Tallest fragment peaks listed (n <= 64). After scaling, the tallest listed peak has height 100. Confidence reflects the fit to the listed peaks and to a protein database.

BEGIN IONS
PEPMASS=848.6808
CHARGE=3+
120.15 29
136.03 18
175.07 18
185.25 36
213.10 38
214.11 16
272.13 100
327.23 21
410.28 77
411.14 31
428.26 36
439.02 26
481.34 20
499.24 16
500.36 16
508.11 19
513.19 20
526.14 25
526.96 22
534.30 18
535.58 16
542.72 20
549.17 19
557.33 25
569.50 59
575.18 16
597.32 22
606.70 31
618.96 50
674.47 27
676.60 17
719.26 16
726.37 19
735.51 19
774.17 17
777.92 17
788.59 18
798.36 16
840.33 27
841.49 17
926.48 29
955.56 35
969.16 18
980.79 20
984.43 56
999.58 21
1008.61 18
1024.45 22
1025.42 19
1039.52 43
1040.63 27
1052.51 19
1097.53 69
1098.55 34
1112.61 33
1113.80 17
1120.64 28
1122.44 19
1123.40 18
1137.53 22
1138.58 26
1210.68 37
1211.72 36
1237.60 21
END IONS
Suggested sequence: GRLT(ph)PS(ph)PDIIVLS(ph)DNEASS(ph)PR [highly likely]
Modified residues: phosphorylation on T4, phosphorylation on S6, phosphorylation on S13 and phosphorylation on S19
Chemical formula: C94H162N28O46P4
Theoretical neutral mass: 2543.0148 Da
Matched intensity: 52%
From protein: Transcriptional repressor p66-beta (GATAD2B, Q8WXI9)
Position in protein: 117-137
Taxon: Homo sapiens
Precursor neutral mass: 2543.021 Da
Residues whose order the peaks leave open: G1-L3, T4-D8, V11-L12
Identified fragments: y1 = 175.07, y2 = 272.13, b3 = 327.23, b4-H3PO4 = 410.28, y4-H3PO4 = 428.26, y3 = 439.02, y5-H3PO4 = 499.24, b4 or y4-H2O = 508.11, y4 = 526.14, y10-H3PO4 2+ = 569.50, y5 = 597.32, b11-H3PO4 2+ = 606.70, b6-H3PO4 = 674.47, y6 = 726.37, y7 = 840.33, y7 isotope = 841.49, y8 = 955.56, b8 = 984.43, b9-H3PO4 = 999.58, y9-H3PO4 = 1024.45, b9 = 1097.53, b9 isotope = 1098.55, b10-H3PO4 = 1112.61, b10-H3PO4 isotope = 1113.80, y9 = 1122.44, b10 = 1210.68, b10 isotope = 1211.72

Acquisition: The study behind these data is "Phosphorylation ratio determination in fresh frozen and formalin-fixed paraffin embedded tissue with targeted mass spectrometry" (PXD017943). Sample: Homo sapiens. The measurements were made on Orbitrap Fusion Lumos. The fragment scans are low resolution (about ±0.5 m/z).